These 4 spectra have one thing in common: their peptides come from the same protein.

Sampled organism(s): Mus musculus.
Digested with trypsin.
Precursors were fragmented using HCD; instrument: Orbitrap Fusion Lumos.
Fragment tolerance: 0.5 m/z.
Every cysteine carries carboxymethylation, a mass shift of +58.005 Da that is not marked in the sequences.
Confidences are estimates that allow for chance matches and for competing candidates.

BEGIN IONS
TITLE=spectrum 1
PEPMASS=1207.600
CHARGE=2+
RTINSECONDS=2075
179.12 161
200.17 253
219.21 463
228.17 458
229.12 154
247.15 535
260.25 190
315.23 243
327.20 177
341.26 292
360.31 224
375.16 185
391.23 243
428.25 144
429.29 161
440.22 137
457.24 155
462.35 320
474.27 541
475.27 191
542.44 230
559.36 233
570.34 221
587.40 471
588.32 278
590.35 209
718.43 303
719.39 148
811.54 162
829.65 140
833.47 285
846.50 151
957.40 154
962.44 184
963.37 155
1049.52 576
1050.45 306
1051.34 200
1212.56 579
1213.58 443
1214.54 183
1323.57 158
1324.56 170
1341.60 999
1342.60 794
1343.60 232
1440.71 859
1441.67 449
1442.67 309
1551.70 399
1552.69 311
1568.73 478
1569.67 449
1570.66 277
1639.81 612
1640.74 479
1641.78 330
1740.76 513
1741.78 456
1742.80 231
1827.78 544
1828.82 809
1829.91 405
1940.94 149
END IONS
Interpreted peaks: 219.21 (a2) | 247.15 (b2) | 260.25 (y2) | 360.31 (b3) | 391.23 (y3) | 457.24 (b4-NH3) | 462.35 (y4) | 474.27 (b4) | 475.27 (b4 13C) | 559.36 (a5) | 570.34 (b5-NH3) | 587.40 (b5) | 590.35 (y5) | 718.43 (y6) | 719.39 (y6 13C) | 811.54 (y14-H2O++) | 833.47 (y7) | 846.50 (b8) | 957.40 (b9-NH3) | 962.44 (y8) | 1049.52 (y9) | 1050.45 (y9 13C) | 1212.56 (y10) | 1213.58 (y10 13C) | 1323.57 (y11-H2O) | 1324.56 (y11-NH3) | 1341.60 (y11) | 1342.60 (y11 13C) | 1440.71 (y12) | 1441.67 (y12 13C) | 1551.70 (y13-NH3) | 1552.69 (y13-NH3 13C) | 1568.73 (y13) | 1569.67 (y13 13C) | 1639.81 (y14) | 1640.74 (y14 13C) | 1740.76 (y15) | 1741.78 (y15 13C) | 1827.78 (y16) | 1940.94 (y17)
Rank 1: FVLNLSTAQVEYSEDQQAMLK (prob. 99%)

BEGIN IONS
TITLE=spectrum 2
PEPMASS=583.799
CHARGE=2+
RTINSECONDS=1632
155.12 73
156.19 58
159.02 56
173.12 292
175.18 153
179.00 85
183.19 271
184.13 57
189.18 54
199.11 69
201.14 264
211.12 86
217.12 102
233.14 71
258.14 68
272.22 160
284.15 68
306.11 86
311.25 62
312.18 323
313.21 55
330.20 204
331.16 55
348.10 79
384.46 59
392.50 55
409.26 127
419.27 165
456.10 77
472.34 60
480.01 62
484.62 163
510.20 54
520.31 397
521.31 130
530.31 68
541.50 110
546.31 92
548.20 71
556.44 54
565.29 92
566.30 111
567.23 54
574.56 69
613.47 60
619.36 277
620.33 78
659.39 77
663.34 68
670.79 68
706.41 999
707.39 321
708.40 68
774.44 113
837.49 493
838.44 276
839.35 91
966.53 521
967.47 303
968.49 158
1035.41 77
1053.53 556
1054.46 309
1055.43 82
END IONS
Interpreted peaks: 173.12 (a2) | 175.18 (y1) | 183.19 (b2-H2O) | 201.14 (b2) | 306.11 (y2) | 312.18 (b3-H2O) | 330.20 (b3) | 419.27 (y3) | 520.31 (y4) | 521.31 (y4 13C) | 530.31 (b5-H2O) | 548.20 (b5) | 619.36 (y5) | 620.33 (y5 13C) | 706.41 (y6) | 707.39 (y6 13C) | 837.49 (y7) | 838.44 (y7 13C) | 966.53 (y8) | 967.47 (y8 13C) | 1053.53 (y9) | 1054.46 (y9 13C)
Rank 1: LSEMSVTLMR (prob. 99%)

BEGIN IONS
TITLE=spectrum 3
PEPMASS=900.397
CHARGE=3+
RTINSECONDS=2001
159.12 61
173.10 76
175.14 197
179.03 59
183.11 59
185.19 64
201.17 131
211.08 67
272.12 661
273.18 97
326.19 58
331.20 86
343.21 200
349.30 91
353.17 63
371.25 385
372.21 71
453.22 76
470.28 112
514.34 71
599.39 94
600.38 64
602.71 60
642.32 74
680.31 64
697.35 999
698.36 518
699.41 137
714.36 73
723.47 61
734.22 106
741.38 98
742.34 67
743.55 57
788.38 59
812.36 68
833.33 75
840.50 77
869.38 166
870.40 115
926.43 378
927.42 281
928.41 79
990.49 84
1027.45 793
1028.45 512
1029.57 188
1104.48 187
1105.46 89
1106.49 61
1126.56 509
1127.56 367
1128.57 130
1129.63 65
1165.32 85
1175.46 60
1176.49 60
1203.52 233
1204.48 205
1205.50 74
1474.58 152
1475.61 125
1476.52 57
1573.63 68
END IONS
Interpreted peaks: 175.14 (y1) | 272.12 (b3) | 343.21 (a4) | 349.30 (y5++) | 353.17 (b4-H2O) | 371.25 (b4) | 372.21 (b4 13C) | 453.22 (y3) | 514.34 (y9++) | 642.32 (b7) | 680.31 (y5-NH3) | 697.35 (y5) | 698.36 (y5 13C) | 723.47 (b8-H2O) | 741.38 (b8) | 812.36 (y6) | 840.50 (b9) | 869.38 (y7) | 870.40 (y7 13C) | 926.43 (y8) | 927.42 (y8 13C) | 1027.45 (y9) | 1028.45 (y9 13C) | 1126.56 (y10) | 1127.56 (y10 13C) | 1165.32 (y21++) | 1474.58 (b14) | 1475.61 (b14 13C) | 1573.63 (b15)
Rank 1: AAEVPSSVVEDCDNVVTGGDPFYDR (prob. 99%)

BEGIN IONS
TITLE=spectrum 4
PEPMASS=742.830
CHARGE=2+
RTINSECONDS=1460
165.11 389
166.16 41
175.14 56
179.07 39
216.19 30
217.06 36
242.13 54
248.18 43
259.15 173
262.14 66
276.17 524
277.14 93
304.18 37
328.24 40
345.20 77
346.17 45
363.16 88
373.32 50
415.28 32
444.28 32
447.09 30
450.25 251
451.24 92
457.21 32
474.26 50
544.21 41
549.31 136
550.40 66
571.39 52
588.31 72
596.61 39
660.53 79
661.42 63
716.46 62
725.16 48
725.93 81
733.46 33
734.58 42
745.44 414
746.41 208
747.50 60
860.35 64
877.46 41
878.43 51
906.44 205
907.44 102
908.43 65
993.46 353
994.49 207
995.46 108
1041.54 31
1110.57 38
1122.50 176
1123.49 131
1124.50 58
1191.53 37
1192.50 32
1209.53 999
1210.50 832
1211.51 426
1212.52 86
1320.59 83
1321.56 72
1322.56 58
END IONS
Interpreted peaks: 175.14 (y1) | 248.18 (a2) | 259.15 (b2-NH3) | 262.14 (y2) | 276.17 (b2) | 345.20 (b3-H2O) | 363.16 (b3) | 373.32 (y7++) | 450.25 (y4) | 451.24 (y4 13C) | 474.26 (b4-H2O) | 549.31 (y5) | 550.40 (y5 13C) | 745.44 (y7) | 746.41 (y7 13C) | 906.44 (y8) | 907.44 (y8 13C) | 993.46 (y9) | 994.49 (y9 13C) | 1122.50 (y10) | 1123.49 (y10 13C) | 1191.53 (y11-H2O) | 1209.53 (y11) | 1210.50 (y11 13C) | 1320.59 (y12-NH3) | 1321.56 (y12-NH3 13C)
Rank 1: FQSESCPVVGMSR (prob. 99%)

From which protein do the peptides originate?
Kinesin-like protein KIF1A (Kif1a, P33173).